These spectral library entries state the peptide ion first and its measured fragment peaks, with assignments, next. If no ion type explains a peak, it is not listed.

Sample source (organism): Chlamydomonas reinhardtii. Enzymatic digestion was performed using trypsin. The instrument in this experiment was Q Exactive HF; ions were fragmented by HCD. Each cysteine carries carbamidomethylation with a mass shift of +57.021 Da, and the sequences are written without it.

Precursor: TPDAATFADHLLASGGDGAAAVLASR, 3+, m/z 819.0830
- 171.11;0.578 "a2+"
- 175.12;0.421 "y1+"
- 185.09;0.303 "int(PD-CO)"
- 187.07;0.189 "int(DA)"
- 199.11;0.453 "b2+"
- 213.09;0.888 "int(PD)"
- 223.16;0.162 "int(HL-CO)"
- 251.15;0.155 "int(HL)"
- 284.12;0.417 "int(PDA)"
- 296.13;0.163 "b3-H2O+"
- 314.13;0.510 "b3+"
- 324.13;0.199 "int(ADH)"
- 355.16;0.270 "int(PDAA)"
- 385.17;0.264 "b4+"
- 438.20;0.303 "b5-H2O+"
- 446.27;0.353 "y4+"
- 456.21;0.159 "b5+"
- 505.22;0.200 "b10-H2O++"
- 514.23;0.371 "b10++"
- 545.34;0.237 "y5+"
- 557.26;0.156 "b6+"
- 570.77;0.168 "b11++"
- 616.38;0.309 "y6+"
- 686.32;0.152 "b7-H2O+"
- 687.42;0.301 "y7+"
- 815.47;0.950 "y9+"
- 890.40;0.357 "b9+"
- 987.53;0.225 "y11+"
- 1044.55;0.387 "y12+"
- 1131.57;0.849 "y13+"
- 1202.61;1.000 "y14+"
- 1315.71;0.700 "y15+"
- 1428.77;0.247 "y16+"
Conf.: very strong

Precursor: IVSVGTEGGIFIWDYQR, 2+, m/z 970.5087
- 136.08;0.455 "immonium Y"
- 159.09;0.271 "immonium W"
- 159.11;0.311 "int(VS-CO)"
- 175.12;1.000 "y1+"
- 185.17;0.376 "a2+"
- 187.11;0.285 "int(VS)"
- 213.16;0.338 "b2+"
- 282.18;0.332 "b3-H2O+"
- 300.19;0.177 "b3+"
- 303.18;0.196 "y2+"
- 466.24;0.728 "y3+"
- 767.35;0.148 "y5+"
- 1027.50;0.258 "y7+"
- 1254.63;0.194 "y10+"
- 1541.74;0.223 "y13+"
Conf.: very strong